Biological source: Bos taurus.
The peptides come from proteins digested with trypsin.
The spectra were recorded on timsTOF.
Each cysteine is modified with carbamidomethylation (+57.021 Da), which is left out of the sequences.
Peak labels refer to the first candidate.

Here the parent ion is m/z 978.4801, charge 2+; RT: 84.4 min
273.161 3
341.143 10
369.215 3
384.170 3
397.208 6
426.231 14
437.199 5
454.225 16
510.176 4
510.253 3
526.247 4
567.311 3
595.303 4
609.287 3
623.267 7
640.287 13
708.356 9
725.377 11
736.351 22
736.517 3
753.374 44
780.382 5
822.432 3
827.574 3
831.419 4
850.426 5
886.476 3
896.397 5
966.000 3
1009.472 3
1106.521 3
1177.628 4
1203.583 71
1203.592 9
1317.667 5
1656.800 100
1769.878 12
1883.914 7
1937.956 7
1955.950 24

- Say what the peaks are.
  y5 609.287
y8 896.397
y9 1009.472
y10 1106.521
y11 1203.592
y14++ 780.382
y15 1656.800
y16 1769.878
b4 397.208
b5 526.247
b6 640.287
b7 753.374
b8 850.426
b6-NH3 623.267
b7-NH3 736.351
a7 725.377
a8 822.432
precursor 1955.950
PEN internal 341.143
IPEN internal 454.225
PPLTAD internal 595.303

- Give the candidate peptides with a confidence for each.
  - DAIPENLPPLTADFAEDK | 99%

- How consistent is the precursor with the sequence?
  With a calculated m/z of 978.4835, the error comes to -3.4 ppm.